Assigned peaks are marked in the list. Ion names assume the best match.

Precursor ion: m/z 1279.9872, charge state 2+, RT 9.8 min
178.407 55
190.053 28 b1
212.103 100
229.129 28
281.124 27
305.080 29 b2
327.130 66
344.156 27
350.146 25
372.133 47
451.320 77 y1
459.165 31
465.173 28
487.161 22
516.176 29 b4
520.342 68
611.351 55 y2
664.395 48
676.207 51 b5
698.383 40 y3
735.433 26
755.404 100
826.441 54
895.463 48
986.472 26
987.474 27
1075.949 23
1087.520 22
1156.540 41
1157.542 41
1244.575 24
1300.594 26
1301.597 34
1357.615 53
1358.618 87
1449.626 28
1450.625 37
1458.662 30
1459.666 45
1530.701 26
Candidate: [Acetyl]-M[Oxidation]DPNC[Carbamidomethyl]SC[Carbamidomethyl]ATGGSC[Carbamidomethyl]SC[Carbamidomethyl]ASSC[Carbamidomethyl]K[TMTpro] (prob. 0.90)
Mods: acetylation on the N-terminus, oxidation on M1, carbamidomethylation on C5, carbamidomethylation on C7, carbamidomethylation on C13, carbamidomethylation on C15, carbamidomethylation on C19 and a TMTpro tag on K20
Calculated mass: 2557.9595 Da
Precursor error: +0.1 ppm
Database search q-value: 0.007
Neutral mass: 2557.960 Da

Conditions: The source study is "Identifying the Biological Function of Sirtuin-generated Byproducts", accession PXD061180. The origin of the sample is Homo sapiens. Sample conditions: strain: HCT116; material: cell lysate; extract: soluble fraction after 48-58 °C heat gradient; multiplexed treatments: water control, O-acetyl-ADP-ribose, ADP-ribose, nicotinamide, NAD, AMP (1 mM each). Proteins were subjected to digestion with trypsin. Fragmentation was carried out by HCD, with Orbitrap Fusion Lumos as the instrument.